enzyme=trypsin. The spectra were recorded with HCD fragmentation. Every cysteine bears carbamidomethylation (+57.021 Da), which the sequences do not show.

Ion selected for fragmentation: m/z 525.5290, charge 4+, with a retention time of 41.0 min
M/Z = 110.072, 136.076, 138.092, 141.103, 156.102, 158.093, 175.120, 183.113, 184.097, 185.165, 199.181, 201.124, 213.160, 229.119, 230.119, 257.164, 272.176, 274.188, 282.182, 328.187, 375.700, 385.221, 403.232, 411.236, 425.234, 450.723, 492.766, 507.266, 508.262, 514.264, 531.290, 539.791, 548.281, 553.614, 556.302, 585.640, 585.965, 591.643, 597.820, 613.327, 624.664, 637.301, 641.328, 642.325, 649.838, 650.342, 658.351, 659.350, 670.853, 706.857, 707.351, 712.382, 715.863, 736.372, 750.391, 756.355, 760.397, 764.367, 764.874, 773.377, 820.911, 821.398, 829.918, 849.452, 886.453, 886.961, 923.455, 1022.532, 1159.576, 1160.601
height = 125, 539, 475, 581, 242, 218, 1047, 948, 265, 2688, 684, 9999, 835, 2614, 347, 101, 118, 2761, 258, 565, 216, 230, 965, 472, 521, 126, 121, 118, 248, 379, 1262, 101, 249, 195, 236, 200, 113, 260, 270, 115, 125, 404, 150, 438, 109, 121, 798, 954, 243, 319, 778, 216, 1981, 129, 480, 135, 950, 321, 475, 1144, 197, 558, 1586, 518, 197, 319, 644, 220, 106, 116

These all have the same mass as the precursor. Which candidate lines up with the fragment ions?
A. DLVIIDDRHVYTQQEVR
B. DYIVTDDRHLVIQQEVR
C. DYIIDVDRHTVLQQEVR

A
The number of matched b and y ions is 17 for A, 6 for B and 6 for C.

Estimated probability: 99%
Labelled peaks:
- y1, 175.12
- y2, 274.19
- y3, 403.23
- y4, 531.29
- y5, 659.35
- y6, 760.40
- y7, 923.46
- y8, 1022.53
- y10^2+, 658.35
- y11^2+, 715.86
- y12^2+, 773.38
- y13^2+, 829.92
- y13^3+, 553.61
- y14^2+, 886.45
- b2, 229.12
- b3, 328.19
- b16^3+, 642.33
- y1-NH3, 158.09
- y2-NH3, 257.16
- y3-H2O, 385.22
- y4-NH3, 514.26
- y10-NH3^2+, 649.84
- y11-H2O^2+, 706.86
- y11-NH3^2+, 707.35
- y12-H2O^2+, 764.37
- y13-H2O^2+, 820.91
- y13-NH3^2+, 821.40
- a2, 201.12
- int(LV-CO), 185.17
- int(LV), 213.16
- int(DRHV), 508.26
- int(RHVY), 556.30
- immonium H, 110.07
- immonium Y, 136.08
- y10-NH3^2+ 13C, 650.34
- y12-H2O^2+ 13C, 764.87
- y14^2+ 13C, 886.96